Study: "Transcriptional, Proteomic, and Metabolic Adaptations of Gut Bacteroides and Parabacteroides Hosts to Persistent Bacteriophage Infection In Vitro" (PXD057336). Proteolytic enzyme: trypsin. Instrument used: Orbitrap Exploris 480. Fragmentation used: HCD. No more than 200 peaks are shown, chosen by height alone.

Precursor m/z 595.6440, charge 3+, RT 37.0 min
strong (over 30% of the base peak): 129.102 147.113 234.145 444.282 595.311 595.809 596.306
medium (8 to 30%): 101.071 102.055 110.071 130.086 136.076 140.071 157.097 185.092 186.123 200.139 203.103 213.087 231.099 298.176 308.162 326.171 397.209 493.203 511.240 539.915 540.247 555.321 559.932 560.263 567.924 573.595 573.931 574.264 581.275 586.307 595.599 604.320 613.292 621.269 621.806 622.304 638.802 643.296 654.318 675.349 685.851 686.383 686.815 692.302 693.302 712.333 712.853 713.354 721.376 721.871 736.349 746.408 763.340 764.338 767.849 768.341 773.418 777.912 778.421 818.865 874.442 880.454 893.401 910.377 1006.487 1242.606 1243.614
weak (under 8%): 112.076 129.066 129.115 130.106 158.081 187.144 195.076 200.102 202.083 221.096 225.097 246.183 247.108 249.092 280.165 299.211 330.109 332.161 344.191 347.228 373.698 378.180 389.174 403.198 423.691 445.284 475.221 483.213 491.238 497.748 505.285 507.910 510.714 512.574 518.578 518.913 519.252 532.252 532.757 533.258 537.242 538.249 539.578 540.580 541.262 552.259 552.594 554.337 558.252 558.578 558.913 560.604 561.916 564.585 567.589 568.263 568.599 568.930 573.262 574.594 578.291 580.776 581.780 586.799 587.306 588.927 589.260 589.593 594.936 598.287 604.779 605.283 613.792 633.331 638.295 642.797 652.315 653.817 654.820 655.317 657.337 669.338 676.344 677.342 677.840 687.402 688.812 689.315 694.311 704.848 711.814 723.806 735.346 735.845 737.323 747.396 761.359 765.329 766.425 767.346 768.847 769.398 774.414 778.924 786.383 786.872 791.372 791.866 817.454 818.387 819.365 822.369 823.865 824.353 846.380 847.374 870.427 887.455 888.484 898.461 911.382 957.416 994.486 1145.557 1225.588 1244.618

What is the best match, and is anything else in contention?
ETIAKPSGNNSNQPLSK
Probability: 99%
Not ruled out: nothing close

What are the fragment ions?
101.071 Imm-Q, 102.055 a1+, 129.102 y1-H2O+, 130.086 y1-NH3+, 130.106 y1-H2O+ 13C, 147.113 y1+, 203.103 a2+, 213.087 b2-H2O+, 231.099 b2+, 234.145 y2+, 280.165 internal PLS-H2O, 298.176 internal PLS, 326.171 b3-H2O+, 347.228 y3+, 397.209 b4-H2O+, 444.282 y4+, 445.284 y4+ 13C, 497.748 b10-H2O++, 541.262 b11-H2O++, 554.337 y5-H2O+, 555.321 y5-NH3+, 598.287 b12-H2O++, 613.292 y12-NH3++, 613.792 y12-NH3++ 13C, 621.806 y12++, 622.304 y12++ 13C, 677.342 y13-NH3++, 677.840 y13-NH3++ 13C, 685.851 y13++, 686.383 y6+, 712.853 y14-NH3++, 713.354 y14-NH3++ 13C, 721.376 y14++, 721.871 y14++ 13C, 769.398 y15-NH3++, 773.418 y7+, 777.912 y15++, 870.427 y8-NH3+, 880.454 b9-H2O+, 887.455 y8+, 898.461 b9+, 994.486 b10-H2O+, 1145.557 y11+, 1225.588 y12-NH3+, 1242.606 y12+, 1243.614 y12+ 13C, 1244.618 y12+ 13C2
Likely co-fragmented peptide: KNTPYAAQM[Oxidation]AAQDC[Carbamidomethyl]AK/3 at m/z 595.27, with 344.191 b3+, 378.180 y3+, 493.203 y4+, 621.269 y5+, 675.349 b6+, 692.302 y6+, 763.340 y7+, 874.442 b8+, 910.377 y8+